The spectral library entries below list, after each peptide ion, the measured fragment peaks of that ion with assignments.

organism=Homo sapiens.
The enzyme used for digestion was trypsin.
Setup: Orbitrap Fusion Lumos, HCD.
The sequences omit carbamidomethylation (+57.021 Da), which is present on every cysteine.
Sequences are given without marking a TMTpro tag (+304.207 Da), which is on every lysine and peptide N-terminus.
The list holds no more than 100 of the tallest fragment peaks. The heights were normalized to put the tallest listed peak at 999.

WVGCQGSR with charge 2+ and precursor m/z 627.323
(116.071,10)
(121.388,20)
(121.499,24)
(121.503,11)
(121.610,14)
(121.833,14)
(121.945,16)
(122.056,22)
(122.167,19)
(158.092,67) = y1-NH3
(159.092,12) = imm(W)
(175.119,127) = y1
(178.403,23)
(178.409,302)
(218.059,15)
(230.170,81)
(232.177,13)
(233.180,31)
(245.124,34) = y2-NH3
(262.151,15) = y2
(281.687,18)
(284.135,16)
(289.096,15)
(302.146,45) = y3-NH3
(305.214,53) = tag ion
(319.172,42) = y3
(324.195,16)
(343.176,15)
(346.118,27)
(358.706,10)
(412.194,11)
(430.205,31) = y4-NH3
(445.186,13)
(447.231,37) = y4
(463.299,82) = a1
(491.294,198) = b1
(562.366,17) = a2
(572.814,11)
(581.819,42)
(589.240,10)
(590.235,21) = y5-NH3
(590.363,140) = b2
(595.351,36)
(603.312,16)
(606.312,14)
(607.261,29) = y5
(618.319,42) = prec-H2O++
(630.231,17)
(647.257,47) = y6-NH3
(647.385,105) = b3
(664.283,151) = y6
(716.405,22)
(746.325,34) = y7-NH3
(763.351,186) = y7
(779.420,30) = a4
(807.415,92) = b4
(844.464,11)
(907.476,22) = a5
(932.405,12)
(935.473,50) = b5
(936.403,13)
(949.430,83)
(992.494,42) = b6
(1001.494,15)
(1002.491,22)
(1003.445,15)
(1006.455,17)
(1007.511,14)
(1020.467,14)
(1021.465,66)
(1024.474,137)
(1032.472,13)
(1033.473,17)
(1038.491,18)
(1056.495,11)
(1058.460,12)
(1063.482,14)
(1074.484,40)
(1075.477,107)
(1076.478,114)
(1079.495,66)
(1080.494,74)
(1081.495,117)
(1091.505,257)
(1092.502,772)
(1093.501,999)
(1096.512,605)
(1097.516,742)
(1098.519,981)
(1099.665,12)
(1119.500,16)
(1120.496,39)
(1121.498,55)
(1122.500,60)
(1123.503,64)
(1125.511,63)
(1127.517,59)
How sure: secure

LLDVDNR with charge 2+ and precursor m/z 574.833
(120.081,135)
(157.072,14)
(158.093,28) = y1-NH3
(175.119,106) = y1
(178.403,30)
(178.410,150)
(212.103,11)
(230.170,39)
(232.177,13)
(233.180,16)
(238.082,15)
(249.124,18)
(254.125,11)
(255.109,34)
(267.682,27)
(272.136,146) = y2-NH3
(277.119,17)
(289.162,999) = y2
(305.215,58) = tag ion
(311.198,19)
(343.198,12)
(370.136,25)
(387.163,23) = y3-NH3
(388.289,23)
(390.304,52) = a1
(404.189,24) = y3
(418.299,192) = b1
(451.321,114)
(486.231,15) = y4-NH3
(487.320,18)
(503.258,315) = y4
(505.331,35)
(522.358,20)
(531.383,64) = b2
(534.358,25)
(557.808,11)
(565.829,17) = prec-H2O++
(566.321,35) = prec-NH3++
(598.357,16)
(601.258,17) = y5-NH3
(605.396,11)
(615.378,16)
(618.285,31) = y5
(619.411,12)
(621.390,68)
(633.390,71)
(646.410,290) = b3
(650.333,24)
(685.388,39)
(731.369,43) = y6
(732.422,13)
(734.438,29)
(745.478,47) = b4
(750.431,14)
(762.432,163)
(796.420,10)
(814.430,11)
(844.452,20)
(860.505,357) = b5
(901.474,11)
(909.500,20)
(916.486,15)
(919.496,39)
(970.499,43)
(973.509,20)
(974.514,22)
(975.517,34)
(976.517,53)
(986.526,62)
(987.524,213)
(988.523,293)
(991.533,168)
(992.538,217)
(993.541,335)
(1017.520,16)
(1018.525,16)
(1020.532,12)
(1021.534,14)
(1022.539,21)
How sure: secure

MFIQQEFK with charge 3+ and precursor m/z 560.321
(110.071,31)
(120.081,223) = imm(F)
(136.076,19)
(146.092,22)
(160.571,14)
(169.531,12)
(178.400,28)
(178.403,145)
(178.410,877)
(181.891,12)
(199.786,19)
(211.908,12)
(212.103,25)
(219.690,14)
(219.973,18)
(230.113,28) = QE-CO internal
(230.170,41)
(231.112,44)
(233.180,21)
(239.113,42)
(240.097,114) = QE-H2O internal
(241.081,54)
(242.149,32) = IQ internal
(257.124,35) = QQ internal
(258.108,41) = QE internal
(259.107,13)
(292.165,16)
(299.697,32) = y2++
(305.214,81) = tag ion
(306.693,36)
(318.205,24)
(334.724,13)
(335.203,51)
(343.905,15)
(348.707,56)
(352.114,41)
(368.156,31)
(369.140,17)
(387.164,13)
(388.288,45)
(408.259,32) = a1
(412.736,15)
(414.050,13)
(419.243,53) = y4-H2O++
(428.245,28) = y4++
(436.255,349) = b1
(441.130,16)
(442.240,32)
(451.320,548) = y1
(453.176,19)
(461.181,14)
(474.760,17)
(475.284,19)
(475.319,30)
(476.767,16)
(477.759,19)
(483.272,48) = y5-H2O++
(505.835,12)
(508.342,18)
(524.059,14)
(551.326,24)
(555.328,93) = a2
(562.348,18)
(580.361,14)
(582.319,24)
(583.323,999) = b2
(583.374,17)
(597.386,24)
(598.388,433) = y2
(599.429,14)
(609.391,18)
(612.380,19)
(668.412,99) = a3
(688.395,65)
(693.359,22)
(695.405,13)
(696.360,18)
(696.407,453) = b3
(709.419,60) = y3-H2O
(713.434,40)
(727.430,188) = y3
(729.547,13)
(759.439,28)
(764.393,21)
(766.426,43)
(773.474,13)
(796.470,37) = a4
(801.478,33)
(824.466,182) = b4
(837.481,17) = y4-H2O
(838.462,54) = y4-NH3
(855.489,66) = y4
(907.638,15)
(929.610,26)
(949.498,35)
(952.523,20) = b5
(957.617,71)
(966.524,22) = y5-NH3
(1294.822,15)
(1505.773,17)
How sure: secure